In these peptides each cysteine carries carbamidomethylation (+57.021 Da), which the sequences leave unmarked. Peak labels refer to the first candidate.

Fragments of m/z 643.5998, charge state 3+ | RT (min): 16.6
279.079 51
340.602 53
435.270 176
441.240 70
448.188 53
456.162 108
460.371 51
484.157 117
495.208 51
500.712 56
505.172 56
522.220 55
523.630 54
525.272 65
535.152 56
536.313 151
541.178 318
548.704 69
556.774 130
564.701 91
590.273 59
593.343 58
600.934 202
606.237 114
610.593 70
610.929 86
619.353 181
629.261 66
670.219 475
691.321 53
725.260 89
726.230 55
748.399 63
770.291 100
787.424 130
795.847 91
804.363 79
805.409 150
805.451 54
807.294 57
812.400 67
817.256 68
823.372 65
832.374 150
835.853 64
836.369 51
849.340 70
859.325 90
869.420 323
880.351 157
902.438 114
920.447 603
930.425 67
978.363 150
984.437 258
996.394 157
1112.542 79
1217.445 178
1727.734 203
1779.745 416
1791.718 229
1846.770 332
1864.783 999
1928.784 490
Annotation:
| m/z | ion |
|---|---|
| 435.27 | y3 |
| 456.16 | a4 |
| 484.16 | b4 |
| 536.31 | y4 |
| 541.18 | b5 |
| 556.77 | y9^2 |
| 619.35 | y5-CH4SO |
| 670.22 | b6 |
| 748.40 | y6-CH4SO |
| 812.40 | y6 |
| 817.26 | b7 |
| 859.33 | y14-NH3^2 |
| 869.42 | y7 |
| 920.45 | y8-CH4SO |
| 984.44 | y8 |
| 1112.54 | y9 |
| 1727.73 | y15-CH4SO |
| 1791.72 | y15 |
| 1928.78 | parent |
Call: HGCEGEM(+15.99)KDGEM(+15.99)TFLR [99%]
Modified residues: oxidation on M7 and oxidation on M12; Calculated mass: 1927.7863 Da; Precursor mass error: -4.5 ppm; Share of listed intensity explained: 44%; Cleavages seen: 10 of 15; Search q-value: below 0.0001; Neutral mass: 1927.778 Da

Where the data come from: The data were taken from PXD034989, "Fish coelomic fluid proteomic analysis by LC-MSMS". Cleaved with trypsin. Run on timsTOF Pro.